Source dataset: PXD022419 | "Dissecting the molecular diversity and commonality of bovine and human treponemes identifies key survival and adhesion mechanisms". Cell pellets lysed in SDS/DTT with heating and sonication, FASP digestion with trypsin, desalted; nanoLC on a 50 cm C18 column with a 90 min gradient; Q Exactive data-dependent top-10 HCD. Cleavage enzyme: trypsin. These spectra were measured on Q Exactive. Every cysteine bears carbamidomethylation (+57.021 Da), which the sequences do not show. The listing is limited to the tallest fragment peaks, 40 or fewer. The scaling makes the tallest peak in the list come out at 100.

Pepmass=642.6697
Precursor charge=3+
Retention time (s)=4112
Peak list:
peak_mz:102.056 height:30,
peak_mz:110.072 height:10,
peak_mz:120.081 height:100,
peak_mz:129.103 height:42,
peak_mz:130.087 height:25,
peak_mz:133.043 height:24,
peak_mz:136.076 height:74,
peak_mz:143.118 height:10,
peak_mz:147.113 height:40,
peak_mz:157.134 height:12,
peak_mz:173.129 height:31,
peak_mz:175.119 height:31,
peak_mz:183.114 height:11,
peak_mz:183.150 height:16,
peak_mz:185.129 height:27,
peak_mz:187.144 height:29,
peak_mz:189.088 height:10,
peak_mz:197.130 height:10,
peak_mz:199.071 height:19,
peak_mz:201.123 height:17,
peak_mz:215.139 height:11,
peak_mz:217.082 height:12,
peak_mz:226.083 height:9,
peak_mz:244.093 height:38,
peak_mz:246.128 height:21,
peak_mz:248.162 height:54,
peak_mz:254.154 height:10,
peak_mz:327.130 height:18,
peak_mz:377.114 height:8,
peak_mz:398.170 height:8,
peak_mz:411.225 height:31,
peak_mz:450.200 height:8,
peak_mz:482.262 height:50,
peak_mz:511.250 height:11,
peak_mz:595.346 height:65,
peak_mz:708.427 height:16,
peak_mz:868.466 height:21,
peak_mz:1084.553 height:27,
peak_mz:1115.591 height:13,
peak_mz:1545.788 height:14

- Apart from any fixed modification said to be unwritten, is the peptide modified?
  No, nothing to report.

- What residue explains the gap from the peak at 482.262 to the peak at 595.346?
  The difference is 113.084, which corresponds to leucine or isoleucine (L/I), residue mass 113.084.

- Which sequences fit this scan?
  IANETISLSECILAYTK (confidence 99%)

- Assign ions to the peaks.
  102.056 is imm. E; 129.103 is y1-H2O; 130.087 is y1-NH3; 133.043 is imm. C(cam); 136.076 is imm. Y; 147.113 is y1; 157.134 is a2; 173.129 is internal IS-CO; 183.114 is internal IS-H2O; 185.129 is b2; 187.144 is internal TI-CO; 189.088 is internal SE-CO; 197.130 is internal TI-H2O; 199.071 is internal SE-H2O; 201.123 is internal IS; 215.139 is internal TI; 217.082 is internal SE; 226.083 is internal NE-H2O; 244.093 is internal NE; 248.162 is y2; 377.114 is internal SEC; 411.225 is y3; 482.262 is y4; 511.250 is b5-H2O; 595.346 is y5; 708.427 is y6; 868.466 is y7; 1084.553 is y9

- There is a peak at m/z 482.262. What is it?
  You are looking at y4 at m/z 482.262, which corresponds to the last 4 residues (AYTK), charge 1+.

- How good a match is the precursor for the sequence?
  The deviation from the calculated m/z of 642.6678 is +3.0 ppm.